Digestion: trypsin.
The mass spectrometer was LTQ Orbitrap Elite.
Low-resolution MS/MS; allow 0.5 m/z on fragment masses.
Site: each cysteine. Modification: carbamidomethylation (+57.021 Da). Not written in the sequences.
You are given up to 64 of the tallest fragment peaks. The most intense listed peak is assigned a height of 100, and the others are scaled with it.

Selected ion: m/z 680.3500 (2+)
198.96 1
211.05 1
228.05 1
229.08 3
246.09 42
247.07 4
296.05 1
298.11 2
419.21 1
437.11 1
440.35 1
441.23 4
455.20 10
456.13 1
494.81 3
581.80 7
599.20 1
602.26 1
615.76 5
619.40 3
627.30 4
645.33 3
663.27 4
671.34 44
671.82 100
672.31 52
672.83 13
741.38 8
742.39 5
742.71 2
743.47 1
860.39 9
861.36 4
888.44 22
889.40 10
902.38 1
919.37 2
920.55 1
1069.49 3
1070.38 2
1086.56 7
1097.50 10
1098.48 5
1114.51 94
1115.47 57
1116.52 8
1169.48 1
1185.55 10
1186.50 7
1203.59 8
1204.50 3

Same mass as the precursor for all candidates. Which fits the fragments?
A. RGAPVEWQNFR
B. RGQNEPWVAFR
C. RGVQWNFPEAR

Option C.

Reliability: 99%
Peak assignments: 229.08 (y2-NH3+); 246.09 (y2+); 441.23 (b4+); 455.20 (y4-NH3+); 456.13 (y4-NH3+ isotope); 619.40 (y5+); 627.30 (b5+); 671.34 (precursor-H2O++); 672.31 (precursor-NH3++); 741.38 (b6+); 742.39 (b6+ isotope); 860.39 (a7+); 888.44 (b7+); 889.40 (b7+ isotope); 1086.56 (a9+); 1097.50 (b9-NH3+); 1098.48 (b9-NH3+ isotope); 1114.51 (b9+); 1115.47 (b9+ isotope); 1185.55 (b10+); 1203.59 (y10+); 1204.50 (y10+ isotope)